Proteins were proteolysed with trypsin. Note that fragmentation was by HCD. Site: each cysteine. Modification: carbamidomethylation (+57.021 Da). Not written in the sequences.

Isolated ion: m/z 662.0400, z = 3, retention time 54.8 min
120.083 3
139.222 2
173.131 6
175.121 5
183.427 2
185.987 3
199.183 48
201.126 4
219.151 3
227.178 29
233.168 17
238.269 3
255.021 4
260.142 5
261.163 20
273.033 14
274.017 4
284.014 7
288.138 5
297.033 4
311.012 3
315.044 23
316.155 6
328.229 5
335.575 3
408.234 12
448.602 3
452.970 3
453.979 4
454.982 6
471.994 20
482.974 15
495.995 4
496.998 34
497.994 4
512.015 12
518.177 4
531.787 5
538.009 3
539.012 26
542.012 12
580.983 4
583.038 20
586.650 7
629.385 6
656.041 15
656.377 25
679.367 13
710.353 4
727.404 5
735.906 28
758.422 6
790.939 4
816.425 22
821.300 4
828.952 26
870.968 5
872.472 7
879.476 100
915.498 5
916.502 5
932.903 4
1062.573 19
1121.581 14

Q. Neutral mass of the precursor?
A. Taking the proton mass 1.00728 off the m/z and then multiplying by 3 gives 1983.098 Da.

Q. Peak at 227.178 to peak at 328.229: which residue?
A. The interval measures 101.051 and matches threonine (T), residue mass 101.048.

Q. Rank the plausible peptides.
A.
1) LITWLN(+0.98)KELNENQLVR, very strong

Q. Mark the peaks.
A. y1 175.121 | a2 199.183 | b2 227.178 | b3 328.229 | y14^3 586.650 | y5 629.385 | precursor-H2O^3 656.041 | precursor-NH3^3 656.377 | y11^2 679.367 | y12-NH3^2 727.404 | y12^2 735.906 | y6 758.422 | y13^2 828.952 | y14-NH3^2 870.968 | y7 872.472 | y14^2 879.476